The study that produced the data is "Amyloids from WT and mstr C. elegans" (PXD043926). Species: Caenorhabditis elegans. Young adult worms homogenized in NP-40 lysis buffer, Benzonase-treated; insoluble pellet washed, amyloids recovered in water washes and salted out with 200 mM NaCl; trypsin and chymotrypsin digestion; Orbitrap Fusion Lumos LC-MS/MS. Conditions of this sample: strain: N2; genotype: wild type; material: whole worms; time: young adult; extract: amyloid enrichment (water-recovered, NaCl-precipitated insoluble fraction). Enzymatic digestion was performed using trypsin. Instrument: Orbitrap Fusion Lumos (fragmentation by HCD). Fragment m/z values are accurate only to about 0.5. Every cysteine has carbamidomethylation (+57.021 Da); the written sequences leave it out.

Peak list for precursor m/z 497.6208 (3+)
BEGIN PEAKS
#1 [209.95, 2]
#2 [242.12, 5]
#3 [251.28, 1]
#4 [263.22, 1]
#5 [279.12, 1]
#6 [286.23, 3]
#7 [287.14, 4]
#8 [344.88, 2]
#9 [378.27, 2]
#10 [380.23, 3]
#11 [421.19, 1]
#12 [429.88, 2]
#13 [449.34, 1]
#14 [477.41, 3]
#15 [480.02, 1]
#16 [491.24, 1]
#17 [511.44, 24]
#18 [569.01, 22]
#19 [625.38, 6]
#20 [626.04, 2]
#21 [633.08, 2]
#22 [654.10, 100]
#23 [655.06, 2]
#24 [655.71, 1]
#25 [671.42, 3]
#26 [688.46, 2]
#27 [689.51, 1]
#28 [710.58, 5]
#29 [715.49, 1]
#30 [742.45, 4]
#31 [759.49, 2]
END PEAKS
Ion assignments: {"y5": 688.46, "y6": 759.49, "y6++": 380.23, "y7++": 429.88, "y8++": 511.44, "y9++": 569.01, "y10++": 625.38, "y11++": 654.10, "y12++": 710.58, "b3": 242.12, "y5-NH3": 671.42, "y6-NH3": 742.45, "y5 isotope": 689.51}
Peptide candidates:
1. ALGLDYVAPFLRR (99%)
Chemical formula: C70H111N19O17; Precursor mass error: +0.0 ppm; Share of listed intensity explained: 85%; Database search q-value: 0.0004; Protein's organism: Caenorhabditis elegans; Precursor neutral mass: 1489.841 Da